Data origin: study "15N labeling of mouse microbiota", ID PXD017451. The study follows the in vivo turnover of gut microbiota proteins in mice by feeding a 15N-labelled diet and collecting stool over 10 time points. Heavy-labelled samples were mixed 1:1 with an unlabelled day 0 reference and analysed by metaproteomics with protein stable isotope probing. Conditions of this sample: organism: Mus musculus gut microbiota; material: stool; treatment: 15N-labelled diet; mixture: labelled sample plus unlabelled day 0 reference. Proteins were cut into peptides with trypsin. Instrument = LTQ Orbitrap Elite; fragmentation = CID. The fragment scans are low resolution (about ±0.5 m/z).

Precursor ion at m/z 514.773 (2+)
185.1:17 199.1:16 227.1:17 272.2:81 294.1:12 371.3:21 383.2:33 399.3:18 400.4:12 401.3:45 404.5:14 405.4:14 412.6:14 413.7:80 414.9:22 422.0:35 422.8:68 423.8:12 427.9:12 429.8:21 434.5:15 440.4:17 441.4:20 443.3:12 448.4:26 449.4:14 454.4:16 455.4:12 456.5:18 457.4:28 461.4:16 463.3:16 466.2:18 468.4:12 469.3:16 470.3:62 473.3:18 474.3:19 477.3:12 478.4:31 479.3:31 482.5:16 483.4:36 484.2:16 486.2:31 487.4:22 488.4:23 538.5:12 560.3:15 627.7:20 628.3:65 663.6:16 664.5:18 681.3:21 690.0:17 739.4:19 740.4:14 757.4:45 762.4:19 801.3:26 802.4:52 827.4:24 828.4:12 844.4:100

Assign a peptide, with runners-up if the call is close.
ALSELNEPR
Posterior probability: 99%
Close rivals: none

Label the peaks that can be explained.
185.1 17 b2
199.1 16 n/a
227.1 17 n/a
272.2 81 y2 or b3
294.1 12 n/a
371.3 21 n/a
383.2 33 b4-H2O or y3-H2O
399.3 18 n/a
400.4 12 n/a
401.3 45 y3 or b4
404.5 14 n/a
405.4 14 n/a
412.6 14 n/a
413.7 80 n/a
414.9 22 n/a
422.0 35 n/a
422.8 68 y7^2
423.8 12 n/a
427.9 12 n/a
429.8 21 n/a
434.5 15 n/a
440.4 17 n/a
441.4 20 n/a
443.3 12 n/a
448.4 26 n/a
449.4 14 n/a
454.4 16 n/a
455.4 12 n/a
456.5 18 n/a
457.4 28 n/a
461.4 16 n/a
463.3 16 n/a
466.2 18 n/a
468.4 12 n/a
469.3 16 n/a
470.3 62 n/a
473.3 18 n/a
474.3 19 n/a
477.3 12 n/a
478.4 31 n/a
479.3 31 y8^2
482.5 16 n/a
483.4 36 n/a
484.2 16 n/a
486.2 31 n/a
487.4 22 n/a
488.4 23 n/a
538.5 12 n/a
560.3 15 n/a
627.7 20 n/a
628.3 65 y5
663.6 16 n/a
664.5 18 n/a
681.3 21 n/a
690.0 17 n/a
739.4 19 b7-H2O or y6-H2O
740.4 14 n/a
757.4 45 y6
762.4 19 n/a
801.3 26 n/a
802.4 52 n/a
827.4 24 y7-NH3
828.4 12 y7-NH3 M+1
844.4 100 y7